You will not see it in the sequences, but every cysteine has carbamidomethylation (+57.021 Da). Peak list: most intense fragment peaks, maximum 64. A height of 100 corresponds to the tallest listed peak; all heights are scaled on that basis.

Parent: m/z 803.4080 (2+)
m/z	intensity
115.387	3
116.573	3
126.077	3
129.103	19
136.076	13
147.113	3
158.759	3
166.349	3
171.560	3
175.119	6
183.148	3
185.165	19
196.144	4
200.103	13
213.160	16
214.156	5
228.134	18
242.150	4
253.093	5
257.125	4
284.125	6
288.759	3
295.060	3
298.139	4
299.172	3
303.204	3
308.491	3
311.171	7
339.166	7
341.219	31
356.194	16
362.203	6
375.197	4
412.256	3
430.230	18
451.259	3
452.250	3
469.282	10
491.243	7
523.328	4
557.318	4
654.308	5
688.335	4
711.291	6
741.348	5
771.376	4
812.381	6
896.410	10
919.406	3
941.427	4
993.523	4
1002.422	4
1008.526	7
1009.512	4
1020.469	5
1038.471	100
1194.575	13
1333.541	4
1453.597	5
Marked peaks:
| m/z | ion |
|---|---|
| 147.113 | y1 |
| 362.203 | y3 |
| 491.243 | y4 |
| 654.308 | y5 |
| 741.348 | y6 |
| 812.381 | y7 |
| 941.427 | y8 |
| 1038.471 | y9 |
| 1194.575 | y11 |
| 213.160 | b2 |
| 341.219 | b3 |
| 412.256 | b4 |
| 469.282 | b5 |
| 129.103 | y1-H2O |
| 1020.469 | y9-H2O |
| 688.335 | y13-H2O 2+ |
| 451.259 | b5-H2O |
| 452.250 | b5-NH3 |
| 185.165 | a2 |
| 200.103 | QA internal |
| 228.134 | VQ internal |
| 257.125 | QAG internal |
| 298.139 | PEA internal |
| 299.172 | VQA internal |
| 356.194 | VQAG internal |
| 136.076 | imm(Y) |
Rank 1: LVQAGVPEASYENTK [0.99]
Mods: none
Chemical formula: C70H112N18O25
Monoisotopic mass: 1604.8046 Da
Mass error: -2.0 ppm
Bonds covered: 12 of 14
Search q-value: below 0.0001
Protein: Activator of Hsp90 ATPase AHSA1-like N-terminal domain-containing protein (NEMVEDRAFT_v1g118846, A7SHS1)

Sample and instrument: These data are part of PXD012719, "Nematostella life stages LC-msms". The sample is from Nematostella vectensis. Enzyme: trypsin. Measured on Q Exactive (HCD).